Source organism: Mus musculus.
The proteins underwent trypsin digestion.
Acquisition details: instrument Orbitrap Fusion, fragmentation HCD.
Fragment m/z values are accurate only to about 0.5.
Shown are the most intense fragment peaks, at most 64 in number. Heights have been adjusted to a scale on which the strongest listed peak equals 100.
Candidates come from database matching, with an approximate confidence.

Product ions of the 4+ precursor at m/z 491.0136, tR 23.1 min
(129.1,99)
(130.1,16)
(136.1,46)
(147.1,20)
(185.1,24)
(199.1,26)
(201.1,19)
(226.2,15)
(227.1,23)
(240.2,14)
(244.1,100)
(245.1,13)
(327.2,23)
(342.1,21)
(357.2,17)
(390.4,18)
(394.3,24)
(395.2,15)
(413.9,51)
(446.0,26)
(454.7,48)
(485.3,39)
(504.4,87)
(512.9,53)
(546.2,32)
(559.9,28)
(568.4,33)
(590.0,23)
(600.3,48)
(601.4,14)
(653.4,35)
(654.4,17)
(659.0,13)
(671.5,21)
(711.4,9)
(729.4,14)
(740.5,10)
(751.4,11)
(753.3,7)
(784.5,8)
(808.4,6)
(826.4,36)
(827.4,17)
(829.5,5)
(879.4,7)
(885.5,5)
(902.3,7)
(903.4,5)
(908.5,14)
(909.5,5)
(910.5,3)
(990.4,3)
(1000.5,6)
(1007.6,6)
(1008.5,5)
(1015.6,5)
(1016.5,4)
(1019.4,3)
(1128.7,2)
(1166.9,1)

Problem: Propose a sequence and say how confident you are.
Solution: KQKPPEAEVQPEDGALPK
Estimated confidence: high, 99%

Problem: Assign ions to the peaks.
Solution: y1 at 147.1; y2 at 244.1; y3 at 357.2; y5 at 485.3; y6 at 600.3; y7 at 729.4; y8 at 826.4; y8^2+ at 413.9; y14^2+ at 740.5; b7^2+ at 390.4; b8 at 908.5; b9 at 1007.6; b9^2+ at 504.4; b10^2+ at 568.4; y2-H2O at 226.2; y2-NH3 at 227.1; y8-H2O at 808.4; b2-NH3 at 240.2; b9-NH3 at 990.4; a7 at 751.4; y1-H2O or b2^2+ at 129.1; b8^2+ or b12^3+ at 454.7; y6 13C at 601.4; y8 13C at 827.4; b8 13C at 909.5; b9 13C at 1008.5

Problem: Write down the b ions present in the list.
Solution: b7, b8, b9 and b10.

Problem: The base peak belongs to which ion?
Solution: Ion y2 is the peak at m/z 244.1: the last 2 residues (PK), charge 1+.

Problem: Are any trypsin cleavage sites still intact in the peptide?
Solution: The number of missed sites is 1: after K1.